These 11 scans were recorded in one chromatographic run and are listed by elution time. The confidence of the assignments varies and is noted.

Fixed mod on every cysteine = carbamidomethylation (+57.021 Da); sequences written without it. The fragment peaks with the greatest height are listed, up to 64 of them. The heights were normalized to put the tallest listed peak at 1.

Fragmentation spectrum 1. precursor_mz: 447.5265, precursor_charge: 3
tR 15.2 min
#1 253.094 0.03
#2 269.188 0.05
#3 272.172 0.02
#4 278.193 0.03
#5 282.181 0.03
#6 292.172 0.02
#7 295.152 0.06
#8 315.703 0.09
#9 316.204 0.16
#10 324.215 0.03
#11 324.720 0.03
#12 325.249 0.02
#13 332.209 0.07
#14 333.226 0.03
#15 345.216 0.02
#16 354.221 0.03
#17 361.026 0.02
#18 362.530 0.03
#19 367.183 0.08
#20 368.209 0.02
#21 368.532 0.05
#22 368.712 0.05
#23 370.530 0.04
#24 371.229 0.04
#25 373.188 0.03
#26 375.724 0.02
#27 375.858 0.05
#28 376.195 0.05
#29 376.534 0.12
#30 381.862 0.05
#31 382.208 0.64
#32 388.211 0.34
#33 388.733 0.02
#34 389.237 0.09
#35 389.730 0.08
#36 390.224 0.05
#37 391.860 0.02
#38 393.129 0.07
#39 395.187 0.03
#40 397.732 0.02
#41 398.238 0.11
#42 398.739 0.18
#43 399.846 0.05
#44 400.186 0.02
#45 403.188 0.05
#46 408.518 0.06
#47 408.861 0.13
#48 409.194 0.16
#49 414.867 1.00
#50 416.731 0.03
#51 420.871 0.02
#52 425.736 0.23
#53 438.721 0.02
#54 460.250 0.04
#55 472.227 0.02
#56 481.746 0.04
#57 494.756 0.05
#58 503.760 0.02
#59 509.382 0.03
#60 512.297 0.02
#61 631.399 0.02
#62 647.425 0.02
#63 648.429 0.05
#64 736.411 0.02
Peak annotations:
- y2+, 272.17
- y6-H2O++, 368.21
- y9+++, 391.86
- b3-H3PO4+, 393.13
- parent-H3PO4+++, 414.87
- y7-H2O++, 416.73
- y7++, 425.74
- y8-H3PO4++, 460.25
- y4-NH3+, 512.30
Candidate peptides:
1) S[Phospho]RS[Phospho]PSHTRPR (85%)
Calculated monoisotopic mass: 1339.5548 Da; Source protein: Serine/arginine repetitive matrix protein 1 (SRRM1, Q8IYB3); Neutral mass: 1339.558 Da

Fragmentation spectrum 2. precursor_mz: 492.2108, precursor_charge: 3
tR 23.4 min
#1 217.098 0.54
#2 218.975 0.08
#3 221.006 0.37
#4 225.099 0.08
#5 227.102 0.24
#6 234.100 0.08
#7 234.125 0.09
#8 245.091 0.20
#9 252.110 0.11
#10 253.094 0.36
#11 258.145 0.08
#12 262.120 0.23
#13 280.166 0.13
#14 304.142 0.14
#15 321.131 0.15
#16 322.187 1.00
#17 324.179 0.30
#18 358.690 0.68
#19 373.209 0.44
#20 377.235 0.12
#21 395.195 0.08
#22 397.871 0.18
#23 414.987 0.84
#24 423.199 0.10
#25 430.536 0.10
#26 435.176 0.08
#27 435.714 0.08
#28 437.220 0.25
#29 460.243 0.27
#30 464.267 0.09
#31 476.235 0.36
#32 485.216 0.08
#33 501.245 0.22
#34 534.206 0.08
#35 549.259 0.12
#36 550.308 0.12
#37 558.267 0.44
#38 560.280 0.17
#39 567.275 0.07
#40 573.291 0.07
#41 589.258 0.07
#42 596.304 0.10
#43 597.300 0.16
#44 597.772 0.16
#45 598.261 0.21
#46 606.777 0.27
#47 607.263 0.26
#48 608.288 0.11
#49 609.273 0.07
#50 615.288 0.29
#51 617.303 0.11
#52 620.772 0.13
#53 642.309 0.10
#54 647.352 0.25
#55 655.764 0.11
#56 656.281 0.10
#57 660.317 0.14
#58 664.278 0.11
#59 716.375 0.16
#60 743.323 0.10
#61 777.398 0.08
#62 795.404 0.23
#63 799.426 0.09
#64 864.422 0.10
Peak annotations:
- a2+, 234.13
- b2-NH3+, 245.09
- internal-GGH, 252.11
- y2-H2O+, 258.15
- b2+, 262.12
- y3+, 373.21
- internal-PTHS, 423.20
- y4+, 460.24
- y9-H3PO4++, 501.25
- y11-H3PO4++, 558.27
- y5+, 597.30
- y11++, 607.26
- y12-H3PO4++, 615.29
- y12++, 664.28
- y7-H2O+, 777.40
- y7+, 795.40
- y8-H3PO4+, 864.42
Candidate peptides:
1) FNGGHS[Phospho]PTHSPEK (98%)
Calculated monoisotopic mass: 1473.6038 Da; Source protein: CD2-associated protein (CD2AP, Q9Y5K6); Neutral mass: 1473.611 Da

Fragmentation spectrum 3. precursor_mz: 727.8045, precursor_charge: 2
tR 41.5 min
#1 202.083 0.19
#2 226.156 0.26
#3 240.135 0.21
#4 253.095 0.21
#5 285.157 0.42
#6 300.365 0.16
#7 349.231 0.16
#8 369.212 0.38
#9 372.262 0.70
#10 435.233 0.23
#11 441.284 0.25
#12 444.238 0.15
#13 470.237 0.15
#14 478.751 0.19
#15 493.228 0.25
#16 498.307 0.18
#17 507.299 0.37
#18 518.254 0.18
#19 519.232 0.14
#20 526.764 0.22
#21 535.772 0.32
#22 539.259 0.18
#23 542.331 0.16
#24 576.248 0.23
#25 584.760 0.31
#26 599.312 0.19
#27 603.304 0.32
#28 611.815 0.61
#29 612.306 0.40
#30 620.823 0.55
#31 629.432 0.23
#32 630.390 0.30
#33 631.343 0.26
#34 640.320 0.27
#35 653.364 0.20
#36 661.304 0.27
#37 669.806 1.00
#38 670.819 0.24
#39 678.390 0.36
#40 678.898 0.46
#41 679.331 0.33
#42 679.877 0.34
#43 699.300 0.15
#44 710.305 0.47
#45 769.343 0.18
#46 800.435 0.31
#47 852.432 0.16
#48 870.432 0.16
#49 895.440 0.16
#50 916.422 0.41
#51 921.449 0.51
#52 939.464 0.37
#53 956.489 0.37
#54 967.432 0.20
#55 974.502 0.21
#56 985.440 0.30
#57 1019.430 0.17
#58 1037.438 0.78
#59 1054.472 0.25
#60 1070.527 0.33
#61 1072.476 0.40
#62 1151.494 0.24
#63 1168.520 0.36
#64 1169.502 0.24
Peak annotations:
- b3+, 285.16
- y3+, 372.26
- y4-H3PO4+, 441.28
- y8-H3PO4++, 493.23
- y4+, 539.26
- y5-H3PO4+, 542.33
- y11++, 699.30
- y6+, 769.34
- y7+, 916.42
- y8-H3PO4+, 985.44
- y9-H3PO4+, 1072.48
Candidate peptides:
1) GLNSS[Phospho]FETS[Phospho]PKK (98%)
Calculated monoisotopic mass: 1453.5891 Da; Source protein: Serine/threonine-protein kinase VRK3 (VRK3, Q8IV63); Neutral mass: 1453.594 Da

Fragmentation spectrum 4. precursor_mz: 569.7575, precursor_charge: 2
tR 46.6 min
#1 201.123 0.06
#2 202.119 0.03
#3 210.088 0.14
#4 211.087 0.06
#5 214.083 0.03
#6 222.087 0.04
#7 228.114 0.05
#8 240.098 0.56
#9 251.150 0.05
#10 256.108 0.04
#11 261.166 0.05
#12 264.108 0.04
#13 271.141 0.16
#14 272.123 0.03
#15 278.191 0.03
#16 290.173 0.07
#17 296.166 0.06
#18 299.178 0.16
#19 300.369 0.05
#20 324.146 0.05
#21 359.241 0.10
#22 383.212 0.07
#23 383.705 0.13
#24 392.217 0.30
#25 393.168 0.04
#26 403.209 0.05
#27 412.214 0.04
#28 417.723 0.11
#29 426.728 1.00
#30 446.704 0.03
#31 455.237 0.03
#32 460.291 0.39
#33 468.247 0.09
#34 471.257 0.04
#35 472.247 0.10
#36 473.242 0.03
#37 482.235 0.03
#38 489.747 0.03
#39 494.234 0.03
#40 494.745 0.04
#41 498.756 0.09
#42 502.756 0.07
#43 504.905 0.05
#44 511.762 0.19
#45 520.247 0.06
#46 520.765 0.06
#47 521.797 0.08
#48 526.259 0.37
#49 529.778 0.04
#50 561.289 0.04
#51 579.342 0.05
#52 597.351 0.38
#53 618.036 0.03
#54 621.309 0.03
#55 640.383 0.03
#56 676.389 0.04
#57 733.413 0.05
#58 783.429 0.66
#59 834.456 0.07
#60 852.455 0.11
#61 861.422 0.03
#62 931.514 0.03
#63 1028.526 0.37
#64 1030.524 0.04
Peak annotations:
- y5-H2O++, 290.17
- y5++, 299.18
- internal-WH, 324.15
- y3+, 359.24
- y6-H2O++, 383.21
- y6-NH3++, 383.71
- y6++, 392.22
- y7-H3PO4++, 426.73
- y4+, 460.29
- parent-H3PO4++, 520.77
- y5-H2O+, 579.34
- y5+, 597.35
- y6+, 783.43
- y7-H3PO4+, 852.46
Candidate peptides:
1) STS[Phospho]WHTALR (90%)
2) S[Phospho]TSWHTALR (5%)
Positional isomers that this scan does not fully resolve.
Calculated monoisotopic mass: 1137.4968 Da; Source protein: Triple functional domain protein (TRIO, O75962); Neutral mass: 1137.500 Da

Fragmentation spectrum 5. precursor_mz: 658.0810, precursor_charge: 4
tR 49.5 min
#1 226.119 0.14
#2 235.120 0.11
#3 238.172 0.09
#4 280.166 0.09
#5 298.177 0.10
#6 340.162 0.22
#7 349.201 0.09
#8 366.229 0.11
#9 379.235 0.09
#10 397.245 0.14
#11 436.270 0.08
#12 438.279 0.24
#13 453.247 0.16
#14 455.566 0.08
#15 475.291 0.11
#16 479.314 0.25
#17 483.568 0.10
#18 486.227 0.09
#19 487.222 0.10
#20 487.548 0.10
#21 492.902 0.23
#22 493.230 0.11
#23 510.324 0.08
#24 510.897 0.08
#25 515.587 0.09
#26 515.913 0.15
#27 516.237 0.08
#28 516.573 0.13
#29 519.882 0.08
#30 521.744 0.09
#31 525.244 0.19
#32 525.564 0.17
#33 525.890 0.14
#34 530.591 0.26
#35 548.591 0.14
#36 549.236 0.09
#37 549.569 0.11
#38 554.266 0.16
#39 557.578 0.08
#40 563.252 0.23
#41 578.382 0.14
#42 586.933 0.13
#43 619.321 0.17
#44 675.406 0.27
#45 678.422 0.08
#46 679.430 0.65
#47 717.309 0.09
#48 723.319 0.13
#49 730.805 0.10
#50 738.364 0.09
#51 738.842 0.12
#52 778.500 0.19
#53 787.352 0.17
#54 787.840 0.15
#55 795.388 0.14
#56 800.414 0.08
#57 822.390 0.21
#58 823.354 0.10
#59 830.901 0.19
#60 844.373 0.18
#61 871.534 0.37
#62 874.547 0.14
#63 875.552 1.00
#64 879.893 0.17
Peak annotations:
- internal-PVT-H2O, 280.17
- internal-PVT, 298.18
- internal-PQN, 340.16
- internal-PVTV, 397.25
- y8++, 436.27
- b4+, 453.25
- y4+, 475.29
- b13+++, 525.24
- b14+++, 563.25
- b15+++, 586.93
- b6-H3PO4+, 619.32
- y6+, 675.41
- b6+, 717.31
- b12++, 723.32
- b13-H3PO4++, 738.36
- b13++, 787.35
- b14-H3PO4++, 795.39
- b15-H3PO4++, 830.90
- b14++, 844.37
- y8+, 871.53
- b15++, 879.89
Candidate peptides:
1) IPQNPS[Phospho]PHTHQQQNAPVTVIQSK (85%)
Calculated monoisotopic mass: 2628.2810 Da; Source protein: AT-rich interactive domain-containing protein 2 (ARID2, Q68CP9); Neutral mass: 2628.295 Da

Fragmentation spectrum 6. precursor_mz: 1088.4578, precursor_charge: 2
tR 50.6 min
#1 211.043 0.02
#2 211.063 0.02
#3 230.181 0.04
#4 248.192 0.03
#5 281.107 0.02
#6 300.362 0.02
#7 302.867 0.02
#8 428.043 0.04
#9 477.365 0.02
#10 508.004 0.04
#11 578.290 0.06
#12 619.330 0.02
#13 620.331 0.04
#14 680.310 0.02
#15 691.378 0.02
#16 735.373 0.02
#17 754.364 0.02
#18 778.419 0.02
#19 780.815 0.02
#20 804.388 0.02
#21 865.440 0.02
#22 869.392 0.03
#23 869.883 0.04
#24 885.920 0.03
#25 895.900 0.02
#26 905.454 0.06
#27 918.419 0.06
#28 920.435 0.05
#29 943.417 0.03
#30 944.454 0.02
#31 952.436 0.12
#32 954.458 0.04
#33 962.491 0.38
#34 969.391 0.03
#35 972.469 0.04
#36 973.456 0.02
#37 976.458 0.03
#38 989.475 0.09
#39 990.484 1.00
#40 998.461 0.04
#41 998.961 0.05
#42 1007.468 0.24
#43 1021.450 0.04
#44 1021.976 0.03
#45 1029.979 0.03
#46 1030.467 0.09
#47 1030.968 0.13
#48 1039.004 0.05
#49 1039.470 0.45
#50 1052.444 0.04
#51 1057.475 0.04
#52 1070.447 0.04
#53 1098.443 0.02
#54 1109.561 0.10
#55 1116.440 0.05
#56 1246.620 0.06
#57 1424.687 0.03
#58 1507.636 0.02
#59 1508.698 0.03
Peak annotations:
- y5+, 578.29
- y6+, 691.38
- y8+, 865.44
- y15++, 869.39
- y17-H3PO4++, 952.44
- y9+, 962.49
- parent-H3PO4++, 1039.47
- y10+, 1109.56
- b10-H3PO4+, 1116.44
- y11+, 1246.62
Candidate peptides:
1) SSPS[Phospho]TENM[Oxidation]HFPSSISSQTR (65%)
2) S[Phospho]SPSTENM[Oxidation]HFPSSISSQTR (15%)
3) SS[Phospho]PSTENM[Oxidation]HFPSSISSQTR (10%)
4) SSPST[Phospho]ENM[Oxidation]HFPSSISSQTR (5%)
Positional isomers that this scan does not fully resolve.
Source protein: C-myc promoter-binding protein (DENND4A, Q7Z401); Neutral mass: 2174.901 Da

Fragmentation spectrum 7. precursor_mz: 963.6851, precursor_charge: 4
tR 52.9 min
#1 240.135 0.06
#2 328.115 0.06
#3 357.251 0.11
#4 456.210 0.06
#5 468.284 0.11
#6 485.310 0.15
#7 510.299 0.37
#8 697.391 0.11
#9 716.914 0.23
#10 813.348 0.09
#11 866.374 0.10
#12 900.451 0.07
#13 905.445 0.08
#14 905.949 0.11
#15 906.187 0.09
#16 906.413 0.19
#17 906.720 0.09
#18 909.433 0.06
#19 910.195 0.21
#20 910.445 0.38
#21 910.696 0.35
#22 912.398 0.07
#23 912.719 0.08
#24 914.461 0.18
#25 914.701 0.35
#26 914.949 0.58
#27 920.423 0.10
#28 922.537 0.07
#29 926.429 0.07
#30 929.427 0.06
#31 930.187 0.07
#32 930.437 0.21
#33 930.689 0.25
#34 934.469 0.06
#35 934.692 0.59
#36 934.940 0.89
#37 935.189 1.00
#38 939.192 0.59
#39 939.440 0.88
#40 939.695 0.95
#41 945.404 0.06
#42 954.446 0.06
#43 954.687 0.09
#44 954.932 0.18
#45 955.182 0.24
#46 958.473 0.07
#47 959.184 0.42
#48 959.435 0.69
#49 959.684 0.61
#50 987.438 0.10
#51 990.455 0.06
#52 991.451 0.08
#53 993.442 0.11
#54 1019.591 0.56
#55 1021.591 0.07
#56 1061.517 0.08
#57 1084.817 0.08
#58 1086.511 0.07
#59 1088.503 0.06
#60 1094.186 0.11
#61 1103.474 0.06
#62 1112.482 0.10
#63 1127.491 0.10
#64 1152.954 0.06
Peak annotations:
- b3-H2O+, 328.12
- y3+, 357.25
- b4-H2O+, 456.21
- y4-NH3+, 468.28
- y4+, 485.31
- y9++, 510.30
- y6+, 697.39
- y13++, 716.91
- y23+++, 909.43
- y8+, 922.54
- b16-H3PO4++, 929.43
- parent-H3PO4++++, 939.19
- parent-H3PO4++++ isotope, 939.44
- parent-H3PO4++++ 2nd isotope, 939.70
- parent-H2O++++, 959.18
- parent-NH3++++, 959.44
- parent-NH3++++ isotope, 959.68
- y25+++, 990.46
- y9+, 1019.59
Candidate peptides:
1) ESEKS[Phospho]LENETLNKEEDCHS[Phospho]PTSKPPKPDQPLK (25%)
2) ES[Phospho]EKS[Phospho]LENETLNKEEDCHSPTSKPPKPDQPLK (20%)
3) ES[Phospho]EKSLENETLNKEEDCHS[Phospho]PTSKPPKPDQPLK (20%)
4) ESEKSLENET[Phospho]LNKEEDCHS[Phospho]PTSKPPKPDQPLK (10%)
Positional isomers that this scan does not fully resolve.
Neutral mass: 3850.711 Da

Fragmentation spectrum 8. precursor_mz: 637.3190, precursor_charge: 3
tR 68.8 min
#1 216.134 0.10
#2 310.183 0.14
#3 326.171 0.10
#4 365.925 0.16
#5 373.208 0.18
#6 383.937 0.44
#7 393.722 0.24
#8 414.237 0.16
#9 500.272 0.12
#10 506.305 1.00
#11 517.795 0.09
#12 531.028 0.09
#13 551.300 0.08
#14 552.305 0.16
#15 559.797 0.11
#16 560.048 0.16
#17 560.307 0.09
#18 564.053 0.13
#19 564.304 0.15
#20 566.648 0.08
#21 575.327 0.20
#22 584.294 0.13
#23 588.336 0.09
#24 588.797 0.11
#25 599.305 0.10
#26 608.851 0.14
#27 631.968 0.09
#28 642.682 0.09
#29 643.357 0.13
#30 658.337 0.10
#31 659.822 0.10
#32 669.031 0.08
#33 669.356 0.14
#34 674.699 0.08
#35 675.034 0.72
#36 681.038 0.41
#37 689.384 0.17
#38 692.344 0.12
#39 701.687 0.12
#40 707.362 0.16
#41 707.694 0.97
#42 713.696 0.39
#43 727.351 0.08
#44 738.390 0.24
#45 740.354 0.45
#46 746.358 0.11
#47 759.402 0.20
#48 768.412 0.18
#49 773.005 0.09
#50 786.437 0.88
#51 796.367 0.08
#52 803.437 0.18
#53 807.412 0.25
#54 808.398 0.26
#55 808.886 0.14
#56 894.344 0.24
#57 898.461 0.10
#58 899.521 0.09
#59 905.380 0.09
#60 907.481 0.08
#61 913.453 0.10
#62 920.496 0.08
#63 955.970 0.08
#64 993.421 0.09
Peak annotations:
- y3+, 373.21
- y7++, 393.72
- internal-PTSK, 414.24
- y5+, 588.34
- y6+, 689.38
- b7-H3PO4+, 727.35
- y7+, 786.44
- b15-H2O++, 808.89
- b8-H2O+, 894.34
- y8+, 899.52
- b9-H3PO4+, 913.45
- b9-H2O+, 993.42
Candidate peptides:
1) TPLSQS[Phospho]MSVLPTSKPEK (45%)
2) T[Phospho]PLSQSMSVLPTSKPEK (35%)
3) TPLSQSMS[Phospho]VLPTSKPEK (15%)
4) TPLS[Phospho]QSMSVLPTSKPEK (5%)
Positional isomers that this scan does not fully resolve.
Source protein: Rab11 family-interacting protein 1 (RAB11FIP1, Q6WKZ4); Neutral mass: 1908.935 Da

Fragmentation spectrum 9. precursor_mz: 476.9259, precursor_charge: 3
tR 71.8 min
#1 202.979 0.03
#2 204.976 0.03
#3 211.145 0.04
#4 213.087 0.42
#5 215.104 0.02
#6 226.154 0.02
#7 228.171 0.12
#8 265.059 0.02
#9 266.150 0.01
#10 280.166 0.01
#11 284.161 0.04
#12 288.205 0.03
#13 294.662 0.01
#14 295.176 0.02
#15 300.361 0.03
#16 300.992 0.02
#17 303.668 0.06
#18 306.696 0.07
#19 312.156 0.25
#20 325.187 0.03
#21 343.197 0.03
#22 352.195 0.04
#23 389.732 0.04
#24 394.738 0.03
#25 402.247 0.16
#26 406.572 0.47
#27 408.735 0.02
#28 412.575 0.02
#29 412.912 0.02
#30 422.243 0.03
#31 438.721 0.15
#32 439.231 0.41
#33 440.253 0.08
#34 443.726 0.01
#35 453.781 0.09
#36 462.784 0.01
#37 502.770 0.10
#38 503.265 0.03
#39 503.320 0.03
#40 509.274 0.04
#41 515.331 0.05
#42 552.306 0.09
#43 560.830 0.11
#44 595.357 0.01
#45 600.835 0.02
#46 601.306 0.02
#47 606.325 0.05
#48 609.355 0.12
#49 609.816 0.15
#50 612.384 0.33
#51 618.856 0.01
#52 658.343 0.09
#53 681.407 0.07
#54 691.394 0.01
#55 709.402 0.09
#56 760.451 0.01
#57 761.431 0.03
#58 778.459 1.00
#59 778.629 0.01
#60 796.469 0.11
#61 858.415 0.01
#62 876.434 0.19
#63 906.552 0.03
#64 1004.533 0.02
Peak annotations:
- b2+, 211.15
- internal-PD, 213.09
- internal-DV, 215.10
- internal-KP, 226.15
- internal-VK, 228.17
- internal-PS[Phospho], 265.06
- y2+, 288.21
- y5++, 306.70
- internal-PDV, 312.16
- internal-PIN, 325.19
- internal-DVK, 343.20
- y7-H3PO4++, 389.73
- y3+, 402.25
- b8-H3PO4++, 408.74
- y7++, 438.72
- y11+++, 439.23
- internal-PDVK, 440.25
- y8-H3PO4++, 453.78
- y8++, 502.77
- y9-H3PO4++, 503.32
- y4+, 515.33
- y9++, 552.31
- y10-H3PO4++, 560.83
- y5-NH3+, 595.36
- y10-NH3++, 601.31
- y11-H3PO4++, 609.36
- y10++, 609.82
- y5+, 612.38
- y11++, 658.34
- y6-H3PO4+, 681.41
- y7-H3PO4+, 778.46
- y7+, 876.43
- y8-H3PO4+, 906.55
- y8+, 1004.53
Candidate peptides:
1) LPDVKPS[Phospho]PINLR (99%)
Calculated monoisotopic mass: 1427.7538 Da; Source protein: BCLAF1 and THRAP3 family member 3 (BCLAF3, A2AJT9); Neutral mass: 1427.756 Da

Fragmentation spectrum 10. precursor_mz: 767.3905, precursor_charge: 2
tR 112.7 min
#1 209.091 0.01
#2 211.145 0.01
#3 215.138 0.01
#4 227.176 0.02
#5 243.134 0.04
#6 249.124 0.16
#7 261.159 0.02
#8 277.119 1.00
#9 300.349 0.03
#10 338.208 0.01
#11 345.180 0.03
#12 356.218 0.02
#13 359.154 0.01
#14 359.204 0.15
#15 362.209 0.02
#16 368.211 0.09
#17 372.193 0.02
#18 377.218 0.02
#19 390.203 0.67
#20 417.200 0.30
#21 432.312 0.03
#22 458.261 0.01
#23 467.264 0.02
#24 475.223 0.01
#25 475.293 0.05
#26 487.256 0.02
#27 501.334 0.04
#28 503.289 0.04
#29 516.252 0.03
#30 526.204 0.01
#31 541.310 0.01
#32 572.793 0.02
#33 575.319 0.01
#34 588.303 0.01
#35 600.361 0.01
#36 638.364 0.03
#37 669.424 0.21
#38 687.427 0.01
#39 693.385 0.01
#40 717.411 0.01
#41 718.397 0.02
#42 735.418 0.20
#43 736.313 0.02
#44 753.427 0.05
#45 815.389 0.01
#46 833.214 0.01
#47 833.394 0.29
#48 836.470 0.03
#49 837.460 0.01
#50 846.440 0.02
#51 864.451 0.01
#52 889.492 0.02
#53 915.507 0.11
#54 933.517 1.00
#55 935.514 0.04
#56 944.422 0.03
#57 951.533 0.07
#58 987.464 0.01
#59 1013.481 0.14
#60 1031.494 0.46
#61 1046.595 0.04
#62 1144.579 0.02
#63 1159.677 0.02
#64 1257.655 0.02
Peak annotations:
- internal-LP, 211.15
- internal-EL-CO, 215.14
- internal-LL, 227.18
- internal-EL, 243.13
- a2+, 249.12
- b2+, 277.12
- internal-ELL-H2O, 338.21
- internal-ELL, 356.22
- y3+, 359.20
- a3+, 362.21
- y7-H3PO4++, 368.21
- b3-H2O+, 372.19
- b3+, 390.20
- y7++, 417.20
- y9-H3PO4++, 467.26
- a4+, 475.29
- b4+, 503.29
- y9++, 516.25
- y4+, 526.20
- y5-H3PO4+, 541.31
- y10++, 572.79
- y6-H3PO4+, 638.36
- parent-H3PO4++, 718.40
- y7-H3PO4+, 735.42
- y7-H2O+, 815.39
- y7+, 833.39
- y8-H3PO4+, 836.47
- y9-H3PO4+, 933.52
- y9-H2O+, 1013.48
- y9+, 1031.49
- y10-H3PO4+, 1046.60
- y10+, 1144.58
- y11-H3PO4+, 1159.68
- y11+, 1257.66
Candidate peptides:
1) FELLPTPPLS[Phospho]PSR (99%)
Calculated monoisotopic mass: 1532.7640 Da; Neutral mass: 1532.766 Da

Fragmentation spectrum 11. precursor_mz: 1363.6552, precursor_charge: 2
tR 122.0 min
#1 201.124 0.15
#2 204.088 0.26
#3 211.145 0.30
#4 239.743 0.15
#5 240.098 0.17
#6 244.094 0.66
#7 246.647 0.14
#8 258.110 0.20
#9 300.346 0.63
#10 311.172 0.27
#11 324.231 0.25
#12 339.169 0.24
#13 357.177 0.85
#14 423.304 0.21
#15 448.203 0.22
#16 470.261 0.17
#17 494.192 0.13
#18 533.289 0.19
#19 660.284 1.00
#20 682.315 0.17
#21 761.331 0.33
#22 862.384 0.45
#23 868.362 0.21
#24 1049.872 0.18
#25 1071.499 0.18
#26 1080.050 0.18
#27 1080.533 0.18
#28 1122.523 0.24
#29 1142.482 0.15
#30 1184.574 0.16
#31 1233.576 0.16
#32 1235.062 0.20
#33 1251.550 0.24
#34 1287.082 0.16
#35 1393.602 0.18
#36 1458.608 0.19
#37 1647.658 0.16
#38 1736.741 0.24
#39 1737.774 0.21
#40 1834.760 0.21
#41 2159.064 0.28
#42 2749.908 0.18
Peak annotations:
- internal-VT, 201.12
- internal-IP, 211.15
- b2+, 244.09
- internal-IIP, 324.23
- b3-H2O+, 339.17
- b3+, 357.18
- y4+, 448.20
- b4+, 470.26
- y6+, 660.28
- y7+, 761.33
- y8+, 862.38
- y19-H2O++, 1071.50
- y10+, 1122.52
- y11-NH3+, 1233.58
- y16+, 1834.76
- y20-H3PO4+, 2159.06
Candidate peptides:
1) ENIIPLLVTSNS[Phospho]DQFLTTPDGDEK (45%)
2) ENIIPLLVTS[Phospho]NSDQFLTTPDGDEK (30%)
3) ENIIPLLVT[Phospho]SNSDQFLTTPDGDEK (15%)
Positional isomers that this scan does not fully resolve.
Source protein: Transmembrane anterior posterior transformation protein 1 homolog (TAPT1, Q6NXT6); Neutral mass: 2725.296 Da

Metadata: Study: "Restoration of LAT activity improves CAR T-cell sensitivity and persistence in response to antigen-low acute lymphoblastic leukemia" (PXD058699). The sample was taken from Homo sapiens. The sample: strain: Jurkat (CD22BBz CAR clone) co-incubated with NALM6; material: cells; time: 15 min co-incubation; extract: phosphopeptides (TiO2 and Fe-NTA enrichment); fraction: high pH fraction 11. Proteins were subjected to digestion with trypsin. Instrument = Q Exactive HF-X; fragmentation = HCD.